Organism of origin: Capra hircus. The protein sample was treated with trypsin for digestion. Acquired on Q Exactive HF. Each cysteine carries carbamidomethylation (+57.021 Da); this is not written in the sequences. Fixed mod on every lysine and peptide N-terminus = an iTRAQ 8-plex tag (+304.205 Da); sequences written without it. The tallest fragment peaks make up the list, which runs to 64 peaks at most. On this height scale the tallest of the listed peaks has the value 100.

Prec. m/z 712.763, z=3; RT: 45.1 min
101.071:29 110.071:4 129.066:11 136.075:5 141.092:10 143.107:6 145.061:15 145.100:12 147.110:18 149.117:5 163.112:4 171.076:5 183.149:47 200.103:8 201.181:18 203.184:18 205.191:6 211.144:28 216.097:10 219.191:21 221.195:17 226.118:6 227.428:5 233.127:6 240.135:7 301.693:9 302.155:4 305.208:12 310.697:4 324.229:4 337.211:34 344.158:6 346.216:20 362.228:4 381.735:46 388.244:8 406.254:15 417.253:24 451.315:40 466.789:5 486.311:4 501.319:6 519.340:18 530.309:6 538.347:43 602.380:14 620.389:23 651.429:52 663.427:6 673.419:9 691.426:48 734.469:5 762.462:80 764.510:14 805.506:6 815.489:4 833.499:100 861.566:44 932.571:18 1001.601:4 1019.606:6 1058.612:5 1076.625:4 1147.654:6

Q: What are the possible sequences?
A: TLTAAAVSGAQPILSK, firm, 99%

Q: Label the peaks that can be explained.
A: y1 (451.315) | y2 (538.347) | y3 (651.429) | y4 (764.510) | y5 (861.566) | b1 (406.254) | b2 (519.340) | b3 (620.389) | b4 (691.426) | b5 (762.462) | b6 (833.499) | b7 (932.571) | b8 (1019.606) | b9 (1076.625) | b10 (1147.654) | y6-H2O 2+ (486.311) | b3-H2O (602.380) | b4-H2O (673.419) | b6-H2O (815.489) | b9-H2O (1058.612) | a4 (663.427) | a5 (734.469) | a6 (805.506) | int GA (129.066) | int SG (145.061) | int PI-CO (183.149) | int AQ (200.103) | int PI (211.144) | int SGA (216.097) | int QP (226.118) | immonium Q (101.071)

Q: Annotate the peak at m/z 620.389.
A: The ion b3 accounts for m/z 620.389: the first 3 residues (TLT), charge 1+.

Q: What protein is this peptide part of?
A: Perilipin (A0A8C2QXP1), residues 69 to 84; number of other genes with the same peptide: 2.

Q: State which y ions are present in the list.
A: y1, y2, y3, y4 and y5.